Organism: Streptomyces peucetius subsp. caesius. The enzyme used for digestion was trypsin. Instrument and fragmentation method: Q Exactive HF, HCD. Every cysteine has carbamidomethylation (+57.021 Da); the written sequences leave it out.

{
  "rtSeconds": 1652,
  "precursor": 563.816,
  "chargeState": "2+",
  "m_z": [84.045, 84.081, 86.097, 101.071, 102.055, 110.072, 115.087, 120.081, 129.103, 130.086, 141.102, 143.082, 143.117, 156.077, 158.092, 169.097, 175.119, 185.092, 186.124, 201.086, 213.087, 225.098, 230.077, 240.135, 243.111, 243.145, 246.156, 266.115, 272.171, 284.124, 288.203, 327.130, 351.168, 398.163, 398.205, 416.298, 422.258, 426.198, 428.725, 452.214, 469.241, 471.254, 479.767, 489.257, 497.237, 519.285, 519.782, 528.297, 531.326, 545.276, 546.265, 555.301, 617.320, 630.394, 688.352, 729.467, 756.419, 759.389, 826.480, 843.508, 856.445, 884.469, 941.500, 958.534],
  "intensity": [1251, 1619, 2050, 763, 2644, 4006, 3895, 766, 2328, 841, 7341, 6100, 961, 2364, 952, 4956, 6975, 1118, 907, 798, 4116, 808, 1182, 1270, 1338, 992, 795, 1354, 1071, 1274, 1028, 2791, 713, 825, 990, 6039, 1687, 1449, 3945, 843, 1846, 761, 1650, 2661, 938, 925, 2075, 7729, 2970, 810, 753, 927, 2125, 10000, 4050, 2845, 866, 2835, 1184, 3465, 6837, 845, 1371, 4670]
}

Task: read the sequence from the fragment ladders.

The neutral mass is 1125.617 Da for the 2+ precursor at m/z 563.816.

y ladder from the C-terminus, baseline water + proton = 19.018:
y1 175.119: +156.101 = R
y2 288.203: +113.084 = L/I
y3 416.298: +128.095 = K
y4 531.326: +115.028 = D
y5 630.394: +99.068 = V
y6 729.467: +99.073 = V
y7 843.508: +114.041 = N
y8 958.534: +115.026 = D
Last y ion to MH+: 168.09 = tentatively A + P, order unknown

For the b series, read from the N-terminus and start from a proton (1.007):
b2 169.097: +168.090 = tentatively A + P, order unknown
b3 284.124: +115.027 = D
b4 398.163: +114.039 = N
b5 497.237: +99.074 = V

Reading, N- to C-terminus: <gap 168.090>DNVVDKLR (unresolved stretches are given as masses). Each L may be isoleucine.

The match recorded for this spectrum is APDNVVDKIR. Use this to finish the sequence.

AP accounts for the 168.090 gap (calc. 168.090).
Its calculated mass is 1125.614 Da, and the precursor gives 1125.617.

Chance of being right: 0.99
Fragment matches: immonium K-NH3 at 84.081 | immonium L/I at 86.097 | a2 at 141.102 | y1-NH3 at 158.092 | b2 at 169.097 | y1 at 175.119 | int(PD-CO) at 185.092 | int(PD) at 213.087 | int(DN) at 230.077 | b3-H2O at 266.115 | b3 at 284.124 | y2 at 288.203 | int(PDN) at 327.130 | b4 at 398.163 | y3 at 416.298 | y7++ at 422.258 | int(PDNV) at 426.198 | a5 at 469.241 | y8-NH3++ at 471.254 | y8++ at 479.767 | b5 at 497.237 | y9-NH3++ at 519.782 | y9++ at 528.297 | y4 at 531.326 | prec-NH3++ at 555.301 | y5 at 630.394 | y6 at 729.467 | y7-NH3 at 826.480 | y7 at 843.508 | y8-NH3 at 941.500 | y8 at 958.534
Probably co-isolated: AAEPAAQGWAR [z=2] - b2 at 143.082 | y2 at 246.156 | y4 at 489.257 | y5 at 617.320 | y6 at 688.352 | y7 at 759.389 | y8 at 856.445